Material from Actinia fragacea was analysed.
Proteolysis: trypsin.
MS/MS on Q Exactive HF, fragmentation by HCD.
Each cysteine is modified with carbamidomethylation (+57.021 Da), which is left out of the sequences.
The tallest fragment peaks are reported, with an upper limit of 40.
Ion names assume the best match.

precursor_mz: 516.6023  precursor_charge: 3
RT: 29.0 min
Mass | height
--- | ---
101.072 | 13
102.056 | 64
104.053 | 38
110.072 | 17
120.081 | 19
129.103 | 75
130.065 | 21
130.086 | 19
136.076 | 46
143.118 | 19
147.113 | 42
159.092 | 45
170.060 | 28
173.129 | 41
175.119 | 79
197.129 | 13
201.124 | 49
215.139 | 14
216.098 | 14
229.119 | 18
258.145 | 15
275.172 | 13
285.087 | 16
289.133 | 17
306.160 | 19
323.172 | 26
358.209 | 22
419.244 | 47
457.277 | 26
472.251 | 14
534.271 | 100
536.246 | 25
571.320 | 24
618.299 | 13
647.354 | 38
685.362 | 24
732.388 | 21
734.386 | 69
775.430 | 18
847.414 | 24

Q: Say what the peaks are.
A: 102.056 E immonium | 104.053 M immonium | 173.129 int. SI-CO | 175.119 y1 | 201.124 int. SI | 229.119 int. ID | 289.133 y2-NH3 | 306.160 y2 | 358.209 b4 | 419.244 y3 | 457.277 b5 | 534.271 y4 | 571.320 b6 | 647.354 y5 | 685.362 b7 | 734.386 y6

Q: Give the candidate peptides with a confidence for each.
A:
  KGTAVNNESIDIMR 0.99

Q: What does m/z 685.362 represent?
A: The peak at m/z 685.362 comes from b7, that is, the first 7 residues (KGTAVNN), charge 1+.

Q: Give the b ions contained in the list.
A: b4, b5, b6 and b7.